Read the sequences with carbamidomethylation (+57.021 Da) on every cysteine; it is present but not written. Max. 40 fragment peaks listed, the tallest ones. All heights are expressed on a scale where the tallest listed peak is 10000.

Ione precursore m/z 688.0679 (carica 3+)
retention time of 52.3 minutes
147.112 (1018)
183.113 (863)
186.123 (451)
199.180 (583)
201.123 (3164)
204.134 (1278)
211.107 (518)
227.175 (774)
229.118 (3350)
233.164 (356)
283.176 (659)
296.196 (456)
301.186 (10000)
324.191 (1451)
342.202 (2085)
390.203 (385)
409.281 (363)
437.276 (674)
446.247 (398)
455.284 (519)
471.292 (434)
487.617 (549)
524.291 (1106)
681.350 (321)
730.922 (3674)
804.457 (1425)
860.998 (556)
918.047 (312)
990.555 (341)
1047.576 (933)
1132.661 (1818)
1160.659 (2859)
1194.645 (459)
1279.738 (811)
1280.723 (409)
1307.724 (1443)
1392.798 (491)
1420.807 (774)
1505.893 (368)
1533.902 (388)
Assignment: EVILFPAMRPQPLVGIPGK (confidence 0.90)
Elemental formula: C97H160N24O23S
Intensity explained: 67%
Backbone bonds with an ion: 8 of 18
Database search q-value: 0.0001
From protein: Lysine--tRNA ligase (TGGT1_205710, A0A125YM18)
Stretches of unproven order: E1-V2, P6-V14, G15-I16
What each peak is: 147.112 [y1+] | 204.134 [y2+] | 301.186 [y3+] | 471.292 [y5+] | 730.922 [y14++] | 804.457 [y15++] | 860.998 [y16++] | 229.118 [b2+] | 342.202 [b3+] | 455.284 [b4+] | 186.123 [y2-H2O+] | 283.176 [y3-H2O+] | 211.107 [b2-H2O+] | 324.191 [b3-H2O+] | 437.276 [b4-H2O+] | 201.123 [a2+] | 199.180 [int. IL-CO] | 227.175 [int. IL] | 681.350 [int. PAMRPQ]

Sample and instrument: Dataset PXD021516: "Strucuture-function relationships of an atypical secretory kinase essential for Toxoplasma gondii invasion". Sample origin: Toxoplasma gondii GT1. Proteolysis was carried out with trypsin. The mass spectrometer used for acquisition was Q Exactive Plus.